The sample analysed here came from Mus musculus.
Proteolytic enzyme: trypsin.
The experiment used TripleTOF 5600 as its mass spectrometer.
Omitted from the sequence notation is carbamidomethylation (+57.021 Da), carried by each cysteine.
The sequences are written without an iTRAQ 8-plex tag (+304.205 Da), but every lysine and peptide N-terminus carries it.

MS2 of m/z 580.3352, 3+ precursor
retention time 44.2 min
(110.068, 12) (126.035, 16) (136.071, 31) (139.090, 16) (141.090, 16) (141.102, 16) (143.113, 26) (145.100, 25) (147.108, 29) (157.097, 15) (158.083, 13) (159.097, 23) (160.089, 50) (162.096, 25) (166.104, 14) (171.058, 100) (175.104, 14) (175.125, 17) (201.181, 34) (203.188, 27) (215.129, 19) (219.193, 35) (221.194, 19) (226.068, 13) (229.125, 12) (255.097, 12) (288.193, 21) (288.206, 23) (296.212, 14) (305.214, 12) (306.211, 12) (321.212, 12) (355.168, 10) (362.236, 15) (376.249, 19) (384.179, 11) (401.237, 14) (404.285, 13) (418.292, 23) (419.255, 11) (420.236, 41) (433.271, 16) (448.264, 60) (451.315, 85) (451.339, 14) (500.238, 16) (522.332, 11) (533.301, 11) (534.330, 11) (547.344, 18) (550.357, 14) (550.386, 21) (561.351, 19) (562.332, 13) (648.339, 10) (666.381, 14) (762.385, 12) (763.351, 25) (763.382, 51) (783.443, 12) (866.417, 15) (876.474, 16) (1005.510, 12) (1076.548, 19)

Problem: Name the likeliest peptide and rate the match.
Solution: DLDDLEALVK (99%)

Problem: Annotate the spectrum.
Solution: cleaved tag (305.214); b1 (420.236); y1 (451.315); y2 (550.386); b3 (648.339); b4 (763.382); b5 (876.474); b6 (1005.510); b7 (1076.548)

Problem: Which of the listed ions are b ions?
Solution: b1, b3, b4, b5, b6 and b7.